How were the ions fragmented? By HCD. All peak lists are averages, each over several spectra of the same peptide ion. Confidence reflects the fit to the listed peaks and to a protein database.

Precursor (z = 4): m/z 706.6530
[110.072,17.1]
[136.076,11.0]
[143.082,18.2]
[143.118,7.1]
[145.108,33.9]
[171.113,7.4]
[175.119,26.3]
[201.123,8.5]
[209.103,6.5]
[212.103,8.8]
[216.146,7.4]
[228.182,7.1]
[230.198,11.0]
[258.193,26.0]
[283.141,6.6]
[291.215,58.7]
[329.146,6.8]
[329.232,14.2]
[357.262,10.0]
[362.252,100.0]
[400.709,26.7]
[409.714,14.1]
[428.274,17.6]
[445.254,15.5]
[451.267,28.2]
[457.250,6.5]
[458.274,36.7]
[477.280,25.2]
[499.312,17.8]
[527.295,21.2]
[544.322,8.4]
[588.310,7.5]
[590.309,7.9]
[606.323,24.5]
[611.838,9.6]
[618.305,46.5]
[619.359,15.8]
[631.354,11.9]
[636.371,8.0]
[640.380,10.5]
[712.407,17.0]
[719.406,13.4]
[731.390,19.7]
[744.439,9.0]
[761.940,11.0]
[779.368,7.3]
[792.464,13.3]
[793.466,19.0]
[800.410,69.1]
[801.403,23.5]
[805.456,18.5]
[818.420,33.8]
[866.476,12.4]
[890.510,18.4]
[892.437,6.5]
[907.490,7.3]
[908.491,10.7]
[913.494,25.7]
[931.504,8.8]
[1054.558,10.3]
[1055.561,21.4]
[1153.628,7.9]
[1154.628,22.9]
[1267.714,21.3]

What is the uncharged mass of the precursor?
Mass (neutral) 2822.583 Da, computed as (m/z − 1.00728) × 4.

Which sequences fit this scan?
[+144.1021]-AIEC[+57.0215]ISIIGLSVGK[+144.1021]DIFIEDAK[+144.1021]
Match probability: 0.99

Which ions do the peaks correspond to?
y1 = 291.215, y2 = 362.252, y3 = 477.280, y4 = 606.323, y5 = 719.406, y6 = 866.476, y10^2 = 712.407, y11^2 = 761.940, y12^2 = 805.456, y14^2 = 890.510, b1 = 216.146, b2 = 329.232, b3 = 458.274, b4 = 618.305, b5 = 731.390, b6 = 818.420, b7 = 931.504, y4-H2O = 588.310, b6-H2O = 800.410, b7-H2O = 913.494, a4 = 590.309, int(IG-CO) = 143.118, int(IG) = 171.113, int(IS) = 201.123, int(GK[+144.1021]D) = 445.254, int(VGK[+144.1021]D) = 544.322, whole tag = 145.108, b6-H2O M+1 = 801.403